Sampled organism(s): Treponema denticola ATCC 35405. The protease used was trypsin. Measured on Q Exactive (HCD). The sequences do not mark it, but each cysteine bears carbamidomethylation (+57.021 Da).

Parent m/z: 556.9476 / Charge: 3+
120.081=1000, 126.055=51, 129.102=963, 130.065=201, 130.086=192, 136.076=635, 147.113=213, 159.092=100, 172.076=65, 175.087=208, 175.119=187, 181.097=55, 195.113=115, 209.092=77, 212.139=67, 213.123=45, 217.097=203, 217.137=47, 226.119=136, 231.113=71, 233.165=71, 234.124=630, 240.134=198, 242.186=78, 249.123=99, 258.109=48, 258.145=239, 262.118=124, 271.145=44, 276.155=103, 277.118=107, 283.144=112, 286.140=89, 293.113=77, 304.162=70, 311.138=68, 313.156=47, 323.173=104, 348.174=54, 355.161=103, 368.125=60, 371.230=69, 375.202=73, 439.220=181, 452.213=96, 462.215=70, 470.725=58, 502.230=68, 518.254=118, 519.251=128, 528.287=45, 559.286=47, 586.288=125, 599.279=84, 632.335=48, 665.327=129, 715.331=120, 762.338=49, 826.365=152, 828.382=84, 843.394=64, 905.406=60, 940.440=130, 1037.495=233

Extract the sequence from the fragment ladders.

From precursor m/z 556.9476 and charge 3+, the neutral mass comes to 1667.821 Da.

Stepping through the y ions from the C-terminus, beginning from water plus a proton (19.018):
y1 147.113: +128.095 = K
y2 276.155: +129.042 = E
y3 439.220: +163.065 = Y
y4 586.288: +147.068 = F
y5 715.331: +129.043 = E
y6 843.394: +128.063 = Q
y7 940.440: +97.046 = P
y8 1037.495: +97.055 = P
How far from the last y ion to MH+? 631.33 = residues not identified by this step

Starting from a proton (1.007), the b series reads from the N-terminus:
b2 262.118: +261.111 = tentatively F + N, order unknown
b3 375.202: +113.084 = L/I
b5 632.335: +257.133 = tentatively A + W, or E + K, or R + T, order unknown

From these steps alone: <261.111>L<257.133>PPQEFYEK. Any L could be I.

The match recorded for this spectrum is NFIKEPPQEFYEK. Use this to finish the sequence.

- NF: calculated 261.111, observed 261.111
- KE: calculated 257.138, observed 257.133
Peptide mass: 1667.820 Da (calculated).

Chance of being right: 99%
Peak annotations: 147.113 y1; 276.155 y2; 439.220 y3; 586.288 y4; 715.331 y5; 843.394 y6; 940.440 y7; 470.725 y7^2+; 1037.495 y8; 519.251 y8^2+; 262.118 b2; 375.202 b3; 632.335 b5; 129.102 y1-H2O; 130.086 y1-NH3; 258.145 y2-H2O; 826.365 y6-NH3; 462.215 y7-NH3^2+; 234.124 a2; 195.113 int(PP); 226.119 int(PQ); 242.186 int(IK); 249.123 int(EF-CO); 258.109 int(QE); 277.118 int(EF); 283.144 int(FY-CO); 293.113 int(YE); 311.138 int(FY); 323.173 int(PPQ); 355.161 int(PQE); 371.230 int(IKE); 452.213 int(EPPQ); 502.230 int(PQEF); 599.279 int(PPQEF); 120.081 Imm-F; 136.076 Imm-Y